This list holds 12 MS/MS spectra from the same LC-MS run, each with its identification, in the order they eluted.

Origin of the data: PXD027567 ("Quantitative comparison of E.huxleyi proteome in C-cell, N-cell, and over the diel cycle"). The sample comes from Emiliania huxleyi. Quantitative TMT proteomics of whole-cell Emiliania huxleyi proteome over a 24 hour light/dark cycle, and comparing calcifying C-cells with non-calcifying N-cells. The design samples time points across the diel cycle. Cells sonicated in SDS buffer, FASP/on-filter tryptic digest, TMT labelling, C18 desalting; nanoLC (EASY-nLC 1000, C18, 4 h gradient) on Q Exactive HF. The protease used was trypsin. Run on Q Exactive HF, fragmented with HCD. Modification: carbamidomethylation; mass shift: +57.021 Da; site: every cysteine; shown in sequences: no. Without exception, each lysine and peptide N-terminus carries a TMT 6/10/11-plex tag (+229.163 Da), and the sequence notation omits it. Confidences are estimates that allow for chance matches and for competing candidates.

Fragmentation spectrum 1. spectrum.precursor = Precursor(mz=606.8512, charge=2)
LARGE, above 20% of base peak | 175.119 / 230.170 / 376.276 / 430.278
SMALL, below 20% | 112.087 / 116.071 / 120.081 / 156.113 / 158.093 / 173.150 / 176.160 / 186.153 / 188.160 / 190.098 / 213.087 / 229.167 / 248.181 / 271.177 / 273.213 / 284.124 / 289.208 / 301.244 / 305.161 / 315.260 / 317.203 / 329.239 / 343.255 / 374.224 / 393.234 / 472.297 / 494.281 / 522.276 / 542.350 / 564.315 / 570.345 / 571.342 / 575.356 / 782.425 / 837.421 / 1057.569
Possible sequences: {"SGPVPDAALR selected as M+1": 0.98}
Neutral mass: 1211.688 Da (M+1 peak)
Stretches of unproven order: P3-V4, P5-D6, A7-L9
Annotated peaks: {"y1": 175.12, "y4": 430.28, "b1": 317.20, "b2": 374.22, "b4": 570.35, "b6": 782.43, "y1-NH3": 158.09, "y2-NH3": 271.18, "a1": 289.21, "a4": 542.35, "internal PDA": 284.12, "imm R-NH3": 112.09, "cleaved tag": 230.17}

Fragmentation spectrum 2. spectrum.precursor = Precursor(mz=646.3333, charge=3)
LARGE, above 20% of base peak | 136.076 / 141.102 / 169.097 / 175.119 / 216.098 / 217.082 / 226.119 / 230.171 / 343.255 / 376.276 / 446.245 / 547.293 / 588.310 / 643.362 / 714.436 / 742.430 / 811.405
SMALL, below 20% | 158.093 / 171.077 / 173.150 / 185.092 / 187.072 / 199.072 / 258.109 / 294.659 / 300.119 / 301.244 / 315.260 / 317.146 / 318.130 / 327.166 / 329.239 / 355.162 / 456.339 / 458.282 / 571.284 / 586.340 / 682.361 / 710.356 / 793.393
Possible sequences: {"TDTYTPAGEALPTNTR": 0.90}
Neutral mass: 1935.978 Da
Stretches of unproven order: T1-D2, P6-L11, P12-T15
Annotated peaks: {"y1": 175.12, "y5": 588.31, "y5²⁺": 294.66, "b2": 446.25, "b3": 547.29, "b4": 710.36, "b5": 811.41, "y1-NH3": 158.09, "y5-NH3": 571.28, "b5-H2O": 793.39, "a4": 682.36, "internal PAG": 226.12, "internal AGE": 258.11, "internal TNT": 317.15, "internal TPAG": 327.17, "internal PAGE": 355.16, "imm Y": 136.08, "cleaved tag": 230.17}

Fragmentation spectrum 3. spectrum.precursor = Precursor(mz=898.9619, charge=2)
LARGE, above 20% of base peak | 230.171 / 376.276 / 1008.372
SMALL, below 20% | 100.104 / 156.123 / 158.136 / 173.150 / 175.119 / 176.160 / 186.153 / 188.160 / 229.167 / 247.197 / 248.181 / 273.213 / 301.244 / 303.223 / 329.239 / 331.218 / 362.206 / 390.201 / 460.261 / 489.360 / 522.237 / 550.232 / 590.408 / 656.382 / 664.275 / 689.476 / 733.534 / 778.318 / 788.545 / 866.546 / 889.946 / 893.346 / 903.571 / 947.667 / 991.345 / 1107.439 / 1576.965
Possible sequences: {"CCNNDDVVTLK selected as M+1": 0.99}
Neutral mass: 1795.909 Da (M+1 peak)
Stretches of unproven order: none
Annotated peaks: {"y1": 376.28, "y2": 489.36, "y3": 590.41, "y4": 689.48, "y5": 788.55, "y6": 903.57, "b1": 390.20, "b2": 550.23, "b3": 664.28, "b4": 778.32, "b5": 893.35, "b6": 1008.37, "b7": 1107.44, "b6-NH3": 991.35, "a1": 362.21, "a2": 522.24, "parent-NH3²⁺": 889.95, "cleaved tag": 230.17}

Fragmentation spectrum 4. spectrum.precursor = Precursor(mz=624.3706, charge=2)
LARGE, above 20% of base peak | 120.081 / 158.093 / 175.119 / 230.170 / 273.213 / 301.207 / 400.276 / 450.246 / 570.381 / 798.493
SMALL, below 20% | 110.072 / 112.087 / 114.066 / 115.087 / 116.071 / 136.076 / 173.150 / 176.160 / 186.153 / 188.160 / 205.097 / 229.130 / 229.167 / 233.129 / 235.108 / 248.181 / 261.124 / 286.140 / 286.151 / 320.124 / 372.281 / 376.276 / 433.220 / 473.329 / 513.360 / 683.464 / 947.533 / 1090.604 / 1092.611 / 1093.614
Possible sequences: {"AVIGIDFGAR": 0.99}
Neutral mass: 1246.727 Da
Stretches of unproven order: F7-A9
Annotated peaks: {"y1": 175.12, "y4": 450.25, "y9": 947.53, "b1": 301.21, "b2": 400.28, "b3": 513.36, "b4": 570.38, "b5": 683.46, "b6": 798.49, "y1-NH3": 158.09, "y2-NH3": 229.13, "y3-NH3": 286.15, "y4-NH3": 433.22, "a1": 273.21, "a2": 372.28, "internal FG": 205.10, "internal GID": 286.14, "internal DFG": 320.12, "imm R-NH3": 112.09, "imm F": 120.08, "cleaved tag": 230.17}

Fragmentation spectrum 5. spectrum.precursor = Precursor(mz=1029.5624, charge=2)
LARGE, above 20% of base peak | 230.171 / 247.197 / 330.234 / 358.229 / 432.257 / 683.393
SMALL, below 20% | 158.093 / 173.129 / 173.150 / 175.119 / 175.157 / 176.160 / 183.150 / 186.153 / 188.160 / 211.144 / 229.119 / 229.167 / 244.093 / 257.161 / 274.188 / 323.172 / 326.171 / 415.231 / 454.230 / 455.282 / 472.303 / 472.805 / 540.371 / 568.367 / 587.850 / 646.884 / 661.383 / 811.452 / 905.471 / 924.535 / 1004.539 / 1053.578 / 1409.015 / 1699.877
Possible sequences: {"QPLDQLEVGSTVEGTVR selected as M+1": 0.99}
Neutral mass: 2057.110 Da (M+1 peak)
Stretches of unproven order: G9-E13, G14-T15
Annotated peaks: {"y1": 175.12, "y2": 274.19, "y4": 432.26, "y9": 905.47, "y10": 1004.54, "y16": 1699.88, "b1": 358.23, "b2": 455.28, "b3": 568.37, "b4": 683.39, "b5": 811.45, "b6": 924.54, "b7": 1053.58, "y1-NH3": 158.09, "y2-NH3": 257.16, "y4-NH3": 415.23, "a1": 330.23, "a3": 540.37, "internal PL-CO": 183.15, "internal PL": 211.14, "internal LD": 229.12, "internal DQ": 244.09, "internal PLD": 326.17, "internal PLDQ": 454.23, "cleaved tag": 230.17}

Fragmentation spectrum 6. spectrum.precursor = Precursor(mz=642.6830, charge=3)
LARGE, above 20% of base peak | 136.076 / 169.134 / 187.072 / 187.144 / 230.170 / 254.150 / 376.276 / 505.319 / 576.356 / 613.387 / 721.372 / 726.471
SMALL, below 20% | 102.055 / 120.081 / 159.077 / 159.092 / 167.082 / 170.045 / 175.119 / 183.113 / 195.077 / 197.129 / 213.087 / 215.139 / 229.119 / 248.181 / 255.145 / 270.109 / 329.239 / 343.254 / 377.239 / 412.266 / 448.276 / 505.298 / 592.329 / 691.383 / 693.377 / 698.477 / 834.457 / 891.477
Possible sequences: {"FAGSELGETLDAEK selected as M+1": 0.99}
Neutral mass: 1925.027 Da (M+1 peak)
Stretches of unproven order: E8-L10
Annotated peaks: {"y1": 376.28, "y2": 505.32, "y3": 576.36, "y4": 691.38, "b1": 377.24, "b2": 448.28, "b3": 505.30, "b4": 592.33, "b5": 721.37, "b6": 834.46, "b7": 891.48, "a5": 693.38, "imm E": 102.06, "imm F": 120.08, "cleaved tag": 230.17}

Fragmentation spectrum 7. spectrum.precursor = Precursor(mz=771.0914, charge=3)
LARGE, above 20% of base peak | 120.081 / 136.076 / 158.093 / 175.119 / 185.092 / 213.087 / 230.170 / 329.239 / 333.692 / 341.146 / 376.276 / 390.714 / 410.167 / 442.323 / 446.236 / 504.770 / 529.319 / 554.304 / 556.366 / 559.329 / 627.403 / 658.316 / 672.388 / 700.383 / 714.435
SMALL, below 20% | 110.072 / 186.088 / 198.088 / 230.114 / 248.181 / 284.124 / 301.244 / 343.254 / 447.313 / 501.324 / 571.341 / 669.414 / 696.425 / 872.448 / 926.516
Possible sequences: {"VLNASPDQSIAITLPDAAER selected as M+1": 0.99}
Neutral mass: 2310.252 Da (M+1 peak)
Stretches of unproven order: P6-D7, Q8-I12, T13-L14, P15-D16, A17-E19
Annotated peaks: {"y1": 175.12, "y4": 446.24, "y6": 658.32, "y8": 872.45, "b1": 329.24, "b2": 442.32, "b3": 556.37, "b4": 627.40, "b5": 714.44, "b7": 926.52, "y1-NH3": 158.09, "b5-H2O": 696.43, "a1": 301.24, "internal PDA": 284.12, "internal PDQ": 341.15, "cleaved tag": 230.17}

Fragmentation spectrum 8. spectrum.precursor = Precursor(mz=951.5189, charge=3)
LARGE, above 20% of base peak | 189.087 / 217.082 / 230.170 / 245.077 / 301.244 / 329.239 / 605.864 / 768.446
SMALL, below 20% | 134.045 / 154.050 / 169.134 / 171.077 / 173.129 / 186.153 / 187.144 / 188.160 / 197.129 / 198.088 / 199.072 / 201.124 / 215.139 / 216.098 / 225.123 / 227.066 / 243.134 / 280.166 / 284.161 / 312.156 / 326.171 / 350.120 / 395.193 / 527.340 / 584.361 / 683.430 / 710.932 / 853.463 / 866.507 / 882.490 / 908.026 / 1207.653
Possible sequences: {"VPTGPGDKPIDPVTVNTIEISED selected as M+1": 0.90}
Neutral mass: 2851.535 Da (M+1 peak)
Stretches of unproven order: P2-T3, P5-D7, P9-I10, P12-V13, T14-I20, S21-E22
Annotated peaks: {"y1": 134.05, "y3": 350.12, "b1": 329.24, "b3": 527.34, "b4": 584.36, "b7": 853.46, "b8²⁺": 605.86, "b10²⁺": 710.93, "b11²⁺": 768.45, "b13²⁺": 866.51, "y2-H2O": 245.08, "b14-H2O²⁺": 908.03, "a1": 301.24, "internal PV-CO": 169.13, "internal VT-CO": 173.13, "internal TI-CO": 187.14, "internal SE-CO": 189.09, "internal PV": 197.13, "internal NT-H2O": 198.09, "internal SE-H2O": 199.07, "internal VT": 201.12, "internal TI": 215.14, "internal NT": 216.10, "internal SE": 217.08, "internal IE-H2O": 225.12, "internal IE": 243.13, "internal DPV": 312.16, "internal PID": 326.17, "internal DKPI": 683.43, "cleaved tag": 230.17}

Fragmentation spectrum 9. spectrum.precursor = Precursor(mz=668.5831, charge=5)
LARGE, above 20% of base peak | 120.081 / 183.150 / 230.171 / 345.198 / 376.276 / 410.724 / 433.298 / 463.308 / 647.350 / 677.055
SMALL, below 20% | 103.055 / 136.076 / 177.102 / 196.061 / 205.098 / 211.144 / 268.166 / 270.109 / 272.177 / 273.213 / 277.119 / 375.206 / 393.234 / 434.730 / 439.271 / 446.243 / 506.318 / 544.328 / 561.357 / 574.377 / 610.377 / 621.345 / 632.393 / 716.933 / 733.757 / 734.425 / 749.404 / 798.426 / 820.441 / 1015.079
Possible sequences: {"LKAETALRPGYTPGDLGFDPLGFSK selected as M+1": 0.90}
Neutral mass: 3337.879 Da (M+1 peak)
Stretches of unproven order: L1-D15, L16-G17, F18-D19, P20-G22
Annotated peaks: {"y1": 376.28, "y2": 463.31, "y3": 610.38, "y6²⁺": 439.27, "b15²⁺": 1015.08, "b15³⁺": 677.06, "b17³⁺": 733.76, "internal PLG": 268.17, "internal PGD": 270.11, "imm F": 120.08, "imm Y": 136.08, "cleaved tag": 230.17}

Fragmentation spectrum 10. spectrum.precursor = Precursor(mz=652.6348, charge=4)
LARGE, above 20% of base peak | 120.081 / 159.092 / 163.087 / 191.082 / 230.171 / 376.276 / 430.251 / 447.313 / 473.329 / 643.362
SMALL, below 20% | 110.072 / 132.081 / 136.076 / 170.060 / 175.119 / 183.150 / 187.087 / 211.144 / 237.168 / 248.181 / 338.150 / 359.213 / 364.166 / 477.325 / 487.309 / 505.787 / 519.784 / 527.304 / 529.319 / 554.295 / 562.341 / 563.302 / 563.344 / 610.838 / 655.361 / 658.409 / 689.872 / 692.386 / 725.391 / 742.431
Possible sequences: {"GTVPLM[+15.9949]GHSLASAVLGLVGQPK selected as M+1": 0.85}
Neutral mass: 2606.510 Da (M+1 peak)
Stretches of unproven order: G1-V3, P4-H8, L10-A11, S12-V18, G19-Q20
Annotated peaks: {"y1": 376.28, "y2": 473.33, "y2²⁺": 237.17, "y4": 658.41, "b3": 487.31, "b8²⁺": 519.78, "b9²⁺": 563.30, "b11²⁺": 655.36, "b9-H2O²⁺": 554.30, "b10-H2O²⁺": 610.84, "b12-H2O²⁺": 689.87, "b13-H2O²⁺": 725.39, "imm H": 110.07, "cleaved tag": 230.17}

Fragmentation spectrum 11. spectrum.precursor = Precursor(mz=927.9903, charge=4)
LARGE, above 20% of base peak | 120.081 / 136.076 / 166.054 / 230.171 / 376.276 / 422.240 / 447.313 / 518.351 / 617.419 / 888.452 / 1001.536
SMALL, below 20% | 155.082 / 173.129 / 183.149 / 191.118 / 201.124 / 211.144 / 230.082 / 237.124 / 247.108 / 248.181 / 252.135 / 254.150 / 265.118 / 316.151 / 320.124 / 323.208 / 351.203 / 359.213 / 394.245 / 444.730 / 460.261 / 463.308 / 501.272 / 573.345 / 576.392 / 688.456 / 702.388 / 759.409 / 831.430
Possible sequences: {"ETLEEGLYTVDIAPPGVAPCSTVAFGDAVAAK selected as M+2": 0.90}
Neutral mass: 3707.932 Da (M+2 peak)
Stretches of unproven order: Y8-D27
Annotated peaks: {"y1": 376.28, "y2": 447.31, "y3": 518.35, "y4": 617.42, "y5": 688.46, "b1": 359.21, "b2": 460.26, "b3": 573.35, "b4": 702.39, "b5": 831.43, "b6": 888.45, "b7": 1001.54, "y7-NH3²⁺": 422.24, "internal PG": 155.08, "internal TV-CO": 173.13, "internal TV": 201.12, "internal YT-CO": 237.12, "internal YT-H2O": 247.11, "internal PPG": 252.14, "internal PGV": 254.15, "internal YT": 265.12, "internal TVD": 316.15, "internal FGD": 320.12, "internal PPGV": 351.20, "imm F": 120.08, "imm Y": 136.08, "cleaved tag": 230.17}

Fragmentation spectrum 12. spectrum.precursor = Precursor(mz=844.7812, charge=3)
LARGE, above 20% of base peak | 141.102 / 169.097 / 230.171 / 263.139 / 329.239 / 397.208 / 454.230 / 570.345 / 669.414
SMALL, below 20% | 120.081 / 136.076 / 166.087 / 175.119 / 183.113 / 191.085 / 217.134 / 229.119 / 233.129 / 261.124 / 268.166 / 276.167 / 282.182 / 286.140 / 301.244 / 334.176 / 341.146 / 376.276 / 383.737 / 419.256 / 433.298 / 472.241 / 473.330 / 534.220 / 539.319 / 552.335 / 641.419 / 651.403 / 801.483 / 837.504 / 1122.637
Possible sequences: {"VPGSVPALDGLIAPYSGEVM[+15.9949]APF": 0.85}
Neutral mass: 2531.322 Da
Stretches of unproven order: P2-S4, P6-A7, L8-G10, L11-M20
Annotated peaks: {"y1": 166.09, "y2": 263.14, "y3": 334.18, "b1": 329.24, "b4": 570.35, "b5": 669.41, "b7": 837.50, "b10": 1122.64, "b4-H2O": 552.34, "b5-H2O": 651.40, "a1": 301.24, "a5": 641.42, "internal PA-CO": 141.10, "internal PA": 169.10, "internal LD": 229.12, "internal PY-CO": 233.13, "internal PY": 261.12, "internal VPA": 268.17, "internal PAL": 282.18, "internal LDG": 286.14, "internal PALD": 397.21, "internal PALDG": 454.23, "internal PYSGE": 534.22, "imm F": 120.08, "imm Y": 136.08, "cleaved tag": 230.17}